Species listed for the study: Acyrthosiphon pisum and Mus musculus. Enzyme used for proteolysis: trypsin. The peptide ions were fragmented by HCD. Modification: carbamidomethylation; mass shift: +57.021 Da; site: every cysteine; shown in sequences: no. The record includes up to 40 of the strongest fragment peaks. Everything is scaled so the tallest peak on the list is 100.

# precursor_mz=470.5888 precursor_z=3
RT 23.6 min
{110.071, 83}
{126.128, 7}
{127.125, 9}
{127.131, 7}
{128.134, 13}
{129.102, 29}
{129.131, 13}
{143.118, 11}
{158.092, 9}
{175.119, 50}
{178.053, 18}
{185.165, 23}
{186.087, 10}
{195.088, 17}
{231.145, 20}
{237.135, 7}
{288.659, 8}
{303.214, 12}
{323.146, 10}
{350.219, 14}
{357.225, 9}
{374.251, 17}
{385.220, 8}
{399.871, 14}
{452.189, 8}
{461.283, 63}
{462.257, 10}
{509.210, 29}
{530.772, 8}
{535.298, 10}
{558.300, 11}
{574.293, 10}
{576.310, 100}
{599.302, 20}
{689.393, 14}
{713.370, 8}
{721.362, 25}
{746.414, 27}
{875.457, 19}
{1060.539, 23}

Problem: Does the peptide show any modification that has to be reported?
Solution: Modifications to report: none.

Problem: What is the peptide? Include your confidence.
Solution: LVHGQEGLDSAKR
Confidence in the match: 99%

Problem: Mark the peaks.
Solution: 576.31 [y5+]; 110.07 [Imm-H]; 461.28 [y4+]; 175.12 [y1+]; 746.41 [y7+]; 721.36 [b7+]; 185.17 [a2+]; 1060.54 [y10+]; 231.15 [y4++]; 599.30 [y11++]; 875.46 [y8+]; 374.25 [y3+]; 195.09 [HG internal]; 689.39 [y6+]; 399.87 [y11+++]; 350.22 [b3+]; 303.21 [y2+]; 558.30 [y5-H2O+]; 535.30 [b5+]; 323.15 [HGQ internal]; 186.09 [GQ internal]; 357.23 [y3-NH3+]; 158.09 [y1-NH3+]; 452.19 [HGQE internal]; 530.77 [y10++]; 288.66 [y5++]; 237.14 [VH internal]